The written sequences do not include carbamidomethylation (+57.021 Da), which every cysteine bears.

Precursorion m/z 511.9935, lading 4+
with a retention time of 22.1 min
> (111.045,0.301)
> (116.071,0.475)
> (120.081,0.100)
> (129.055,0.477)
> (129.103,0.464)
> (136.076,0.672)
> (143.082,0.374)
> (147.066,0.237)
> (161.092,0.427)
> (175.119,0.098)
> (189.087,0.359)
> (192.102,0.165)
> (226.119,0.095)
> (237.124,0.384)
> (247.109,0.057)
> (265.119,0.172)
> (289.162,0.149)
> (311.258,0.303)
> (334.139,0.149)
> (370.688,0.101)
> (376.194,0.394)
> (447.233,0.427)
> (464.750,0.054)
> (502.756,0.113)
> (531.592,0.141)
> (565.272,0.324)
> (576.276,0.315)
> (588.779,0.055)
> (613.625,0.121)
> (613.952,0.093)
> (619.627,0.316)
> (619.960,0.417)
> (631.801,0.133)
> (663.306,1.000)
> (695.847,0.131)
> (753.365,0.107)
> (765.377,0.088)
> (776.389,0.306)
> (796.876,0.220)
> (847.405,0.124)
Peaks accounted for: 175.119: y1 +R, 289.162: y3 +GG, 376.194: y4 +S, 447.233: y5 +A, 576.276: y6 +E, 663.306: y7 +S, 776.389: y8 +L, 631.801: y12(2+), 695.847: y13(2+) +K, 753.365: y14(2+) +D, 796.876: y15(2+) +S, 531.592: y15(3+), 847.405: y16(2+) +T, 565.272: y16(3+), 619.627: y17(3+) +Y, 189.087: b2 +ST, 334.139: b3-H2O, 161.092: a2, 237.124: int. TY-CO, 247.109: int. TY-H2O, 265.119: int. TY, 136.076: imm. Y, 619.960: y17(3+) iso1
Top hit: STYTSDKDENKLSEASGGR (very high, 99%)
Modifications: none
Formula: C82H133N25O36
Precursor mass error: +5.1 ppm
Neutral mass: 2043.945 Da

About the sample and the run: The sample was prepared from Homo sapiens. Note that fragmentation was by HCD.